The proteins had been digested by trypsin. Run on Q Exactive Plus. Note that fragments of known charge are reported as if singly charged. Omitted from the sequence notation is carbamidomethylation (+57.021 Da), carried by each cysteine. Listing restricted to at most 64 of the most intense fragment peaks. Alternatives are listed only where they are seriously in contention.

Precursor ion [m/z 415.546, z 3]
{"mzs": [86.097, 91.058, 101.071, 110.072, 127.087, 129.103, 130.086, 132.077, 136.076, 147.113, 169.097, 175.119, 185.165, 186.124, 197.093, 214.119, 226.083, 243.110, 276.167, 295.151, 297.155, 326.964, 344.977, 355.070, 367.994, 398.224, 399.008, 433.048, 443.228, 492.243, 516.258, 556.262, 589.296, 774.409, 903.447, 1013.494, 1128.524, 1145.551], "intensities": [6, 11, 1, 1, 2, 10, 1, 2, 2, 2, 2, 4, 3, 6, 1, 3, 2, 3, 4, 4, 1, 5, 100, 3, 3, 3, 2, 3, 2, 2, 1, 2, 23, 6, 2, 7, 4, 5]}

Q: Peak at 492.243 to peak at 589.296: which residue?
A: The gap is 97.053, which matches proline (P), residue mass 97.053.

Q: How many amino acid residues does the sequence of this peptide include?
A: 11 amino acid residues.

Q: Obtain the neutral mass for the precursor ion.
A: The neutral mass is 1243.616 Da, from (m/z − 1.00728) × 3.

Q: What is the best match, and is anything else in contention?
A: {"VNQEGKPSETR": "99%"}

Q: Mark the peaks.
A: 175.119 y1, 276.167 y2, 492.243 y4, 589.296 y5, 295.151 y5^2, 774.409 y7, 903.447 y8, 516.258 y9^2, 1145.551 y10, 214.119 b2, 443.228 y8-H2O^2, 1013.494 y9-H2O, 1128.524 y10-NH3, 197.093 b2-NH3, 186.124 a2, 101.071 Q immonium

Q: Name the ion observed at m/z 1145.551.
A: Identity of m/z 1145.551: y10 - the last 10 residues (NQEGKPSETR), charge 1+.

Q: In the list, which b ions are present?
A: b2.